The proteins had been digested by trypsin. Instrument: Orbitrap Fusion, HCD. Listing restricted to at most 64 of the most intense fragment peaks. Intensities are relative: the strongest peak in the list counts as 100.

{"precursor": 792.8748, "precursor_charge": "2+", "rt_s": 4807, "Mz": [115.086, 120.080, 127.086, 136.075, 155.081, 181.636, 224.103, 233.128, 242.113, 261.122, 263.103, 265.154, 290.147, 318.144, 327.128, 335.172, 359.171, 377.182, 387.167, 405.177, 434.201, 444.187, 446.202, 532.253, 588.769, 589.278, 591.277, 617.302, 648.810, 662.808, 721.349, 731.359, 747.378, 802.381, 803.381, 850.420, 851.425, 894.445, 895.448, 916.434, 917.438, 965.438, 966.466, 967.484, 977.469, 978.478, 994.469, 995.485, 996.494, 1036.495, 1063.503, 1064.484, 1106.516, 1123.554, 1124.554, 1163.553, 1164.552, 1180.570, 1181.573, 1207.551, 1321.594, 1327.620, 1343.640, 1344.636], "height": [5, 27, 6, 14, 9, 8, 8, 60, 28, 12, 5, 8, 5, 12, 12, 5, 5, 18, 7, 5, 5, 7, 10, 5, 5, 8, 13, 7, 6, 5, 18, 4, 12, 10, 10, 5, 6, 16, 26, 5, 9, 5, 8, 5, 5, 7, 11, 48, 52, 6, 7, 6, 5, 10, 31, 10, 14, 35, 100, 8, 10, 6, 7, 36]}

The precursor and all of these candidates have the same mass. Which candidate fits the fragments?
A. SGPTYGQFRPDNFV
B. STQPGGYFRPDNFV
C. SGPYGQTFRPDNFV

(C)
Counting the matched b and y ions gives 7 for A, 5 for B and 11 for C.

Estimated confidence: 0.99
Matched peaks:
  265.154 y2
  591.277 y5
  747.378 y6
  894.445 y7
  995.485 y8
  1123.554 y9
  1180.570 y10
  1343.640 y11
  242.113 b3
  405.177 b4
  994.469 b9
  977.469 y8-H2O
  978.478 y8-NH3
  1106.516 y9-NH3
  1163.553 y10-NH3
  224.103 b3-H2O
  387.167 b4-H2O
  444.187 b5-H2O
  377.182 a4
  318.144 int(GPY)
  327.128 int(PDN)
  434.201 int(GQTF)
  446.202 int(PYGQ)
  120.080 imm. F
  136.075 imm. Y
  996.494 y8 iso1
  1164.552 y10-NH3 iso1